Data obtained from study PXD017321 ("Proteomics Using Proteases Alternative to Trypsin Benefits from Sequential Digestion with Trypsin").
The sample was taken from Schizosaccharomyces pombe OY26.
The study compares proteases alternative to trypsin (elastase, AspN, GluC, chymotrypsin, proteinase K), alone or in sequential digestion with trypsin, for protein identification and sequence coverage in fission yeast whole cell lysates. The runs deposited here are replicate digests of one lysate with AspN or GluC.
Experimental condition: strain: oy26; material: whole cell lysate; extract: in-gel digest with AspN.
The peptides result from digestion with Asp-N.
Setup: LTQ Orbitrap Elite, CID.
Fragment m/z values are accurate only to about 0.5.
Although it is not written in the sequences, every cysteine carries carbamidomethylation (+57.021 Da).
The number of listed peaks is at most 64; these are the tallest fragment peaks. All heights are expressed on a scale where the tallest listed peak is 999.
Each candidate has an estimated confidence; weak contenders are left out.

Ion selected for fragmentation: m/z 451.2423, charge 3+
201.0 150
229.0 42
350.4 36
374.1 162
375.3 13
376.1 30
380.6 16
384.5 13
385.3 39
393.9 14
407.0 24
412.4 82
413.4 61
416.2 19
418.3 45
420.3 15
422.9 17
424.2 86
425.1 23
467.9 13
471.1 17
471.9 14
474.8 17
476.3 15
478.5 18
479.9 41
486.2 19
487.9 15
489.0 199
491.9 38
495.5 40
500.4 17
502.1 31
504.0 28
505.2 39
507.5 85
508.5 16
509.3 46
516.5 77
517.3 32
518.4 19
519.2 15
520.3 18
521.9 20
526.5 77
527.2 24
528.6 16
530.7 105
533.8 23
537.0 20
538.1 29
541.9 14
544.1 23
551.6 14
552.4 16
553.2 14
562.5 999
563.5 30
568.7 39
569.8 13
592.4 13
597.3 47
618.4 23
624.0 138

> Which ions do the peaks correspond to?
418.3 y4, 424.2 y8++, 489.0 y9++, 562.5 y10++, 229.0 b2, 376.1 b3, 505.2 b4, 201.0 a2

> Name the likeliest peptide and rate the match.
DIM(ox)ESTLKALSK
How sure: 0.99
Alternative assignments: none